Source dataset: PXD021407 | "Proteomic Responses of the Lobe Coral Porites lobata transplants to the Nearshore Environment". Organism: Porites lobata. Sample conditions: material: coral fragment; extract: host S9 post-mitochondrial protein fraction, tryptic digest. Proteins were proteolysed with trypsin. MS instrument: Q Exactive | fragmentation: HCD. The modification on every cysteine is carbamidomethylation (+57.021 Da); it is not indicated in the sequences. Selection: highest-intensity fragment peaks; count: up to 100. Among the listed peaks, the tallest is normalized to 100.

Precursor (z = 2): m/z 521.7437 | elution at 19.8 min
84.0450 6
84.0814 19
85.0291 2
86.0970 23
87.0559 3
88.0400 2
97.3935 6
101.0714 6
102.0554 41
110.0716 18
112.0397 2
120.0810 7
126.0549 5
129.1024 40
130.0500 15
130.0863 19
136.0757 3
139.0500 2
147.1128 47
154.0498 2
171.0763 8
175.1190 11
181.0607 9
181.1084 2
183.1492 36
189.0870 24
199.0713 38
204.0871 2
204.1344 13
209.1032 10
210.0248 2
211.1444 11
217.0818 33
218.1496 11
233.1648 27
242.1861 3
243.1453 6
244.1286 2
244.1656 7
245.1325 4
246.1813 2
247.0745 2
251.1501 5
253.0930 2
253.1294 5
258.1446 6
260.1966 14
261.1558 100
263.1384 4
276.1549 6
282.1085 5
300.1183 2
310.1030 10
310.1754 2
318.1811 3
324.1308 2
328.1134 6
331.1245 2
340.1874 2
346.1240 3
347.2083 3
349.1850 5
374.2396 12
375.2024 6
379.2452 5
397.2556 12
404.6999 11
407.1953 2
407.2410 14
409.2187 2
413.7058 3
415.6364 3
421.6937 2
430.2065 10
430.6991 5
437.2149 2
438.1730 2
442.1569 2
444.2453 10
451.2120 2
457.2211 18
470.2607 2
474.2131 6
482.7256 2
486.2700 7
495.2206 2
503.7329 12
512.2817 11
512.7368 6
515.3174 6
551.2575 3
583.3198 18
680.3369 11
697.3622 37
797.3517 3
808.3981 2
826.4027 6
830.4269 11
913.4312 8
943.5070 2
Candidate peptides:
1. (+42.01)-SSENADHIK (very strong)
Modified residues: acetylation on the N-terminus
Elemental formula: C42H67N13O18
Precursor mass error: +0.1 ppm
Bonds covered: 8 of 8
Protein match: Arsenite methyltransferase (PLOB_00002968, A0ABN8N5Q7)
Protein positions: 2-10
Organism: Porites lobata
Precursor neutral mass: 1041.473 Da
Ion assignments: 84.0450 -> Imm-E-H2O, 84.0814 -> Imm-K-NH3, 86.0970 -> Imm-L/I, 87.0559 -> Imm-N, 88.0400 -> Imm-D, 102.0554 -> a1, 110.0716 -> Imm-H, 129.1024 -> y1-H2O, 130.0500 -> b1, 130.0863 -> y1-NH3, 147.1128 -> y1, 189.0870 -> a2, 199.0713 -> b2-H2O, 217.0818 -> b2, 242.1861 -> y2-H2O, 251.1501 -> internal-HI, 253.0930 -> internal-DH, 260.1966 -> y2, 324.1308 -> internal-ADH, 328.1134 -> b3-H2O, 331.1245 -> internal-SEN, 346.1240 -> b3, 349.1850 -> y6^2, 379.2452 -> y3-H2O, 397.2556 -> y3, 404.6999 -> y7-H2O^2, 413.7058 -> y7^2, 437.2149 -> internal-ADHI, 438.1730 -> internal-NADH, 442.1569 -> b4-H2O, 457.2211 -> y8^2, 512.2817 -> y4, 512.7368 -> p-H2O^2, 583.3198 -> y5, 680.3369 -> y6-NH3, 697.3622 -> y6, 808.3981 -> y7-H2O, 826.4027 -> y7, 913.4312 -> y8